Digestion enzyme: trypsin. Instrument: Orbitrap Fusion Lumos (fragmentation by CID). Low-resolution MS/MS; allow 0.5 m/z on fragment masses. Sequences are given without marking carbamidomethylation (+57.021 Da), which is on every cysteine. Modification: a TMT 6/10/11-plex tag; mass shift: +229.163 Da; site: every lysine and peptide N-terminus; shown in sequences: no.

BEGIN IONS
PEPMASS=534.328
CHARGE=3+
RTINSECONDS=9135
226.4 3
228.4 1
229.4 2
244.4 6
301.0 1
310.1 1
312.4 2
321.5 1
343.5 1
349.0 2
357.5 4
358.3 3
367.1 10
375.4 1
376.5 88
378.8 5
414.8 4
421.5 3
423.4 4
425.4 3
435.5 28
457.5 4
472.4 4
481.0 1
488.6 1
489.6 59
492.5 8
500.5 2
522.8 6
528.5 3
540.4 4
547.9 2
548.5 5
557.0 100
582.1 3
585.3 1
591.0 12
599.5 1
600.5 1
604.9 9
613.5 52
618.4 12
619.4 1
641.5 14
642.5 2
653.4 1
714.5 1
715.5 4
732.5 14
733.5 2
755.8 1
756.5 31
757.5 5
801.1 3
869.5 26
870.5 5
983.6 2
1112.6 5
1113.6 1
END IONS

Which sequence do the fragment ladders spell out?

The neutral mass of the precursor (m/z 534.328, 3+) is 1599.962 Da.

y series, C-terminal end first, starting from the mass of water plus a proton (19.018):
y1 376.5: +357.5 = K(+229.16)
y2 489.6: +113.1 = L/I
y3 618.4: +128.8 = E
y4 732.5: +114.1 = N
Step from the last y ion to MH+: 868.5 = a stretch that the mass alone does not identify

From the N-terminus, the b series, with one proton (1.007) as its origin:
b2 457.5: +456.5 = possibly A + R, or L/I + N, or Q + V, after taking off the terminal +229.16
b4 641.5: +184.0 = possibly A + L/I, or P + S
b5 756.5: +115.0 = D
b6 869.5: +113.0 = L/I
b7 983.6: +114.1 = N
b8 1112.6: +129.0 = E
Step from the final b ion to the whole peptide (MH+ - H2O): 470.4 = possibly K(+229.16) + L/I

From these steps alone: {456.5}{184.0}DLNELK. L = Leu or Ile.

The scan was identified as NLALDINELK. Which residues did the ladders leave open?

(tmt)-NL accounts for the 456.5 gap (calc. 456.290).
AL accounts for the 184.0 gap (calc. 184.121).
Total: 1599.960 Da calculated, 1599.962 Da from the precursor.

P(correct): 99%
Annotated peaks: y1 at 376.5 | y2 at 489.6 | y3 at 618.4 | y4 at 732.5 | y4++ at 367.1 | y5++ at 423.4 | b2 at 457.5 | b4 at 641.5 | b5 at 756.5 | b5++ at 378.8 | b6 at 869.5 | b6++ at 435.5 | b7 at 983.6 | b7++ at 492.5 | b8 at 1112.6 | b8++ at 557.0 | b9++ at 613.5 | y4-NH3 at 715.5 | b8-H2O++ at 547.9 | y3 iso1 at 619.4 | b4 iso1 at 642.5 | y4 iso1 at 733.5 | b5 iso1 at 757.5 | b6 iso1 at 870.5 | b8 iso1 at 1113.6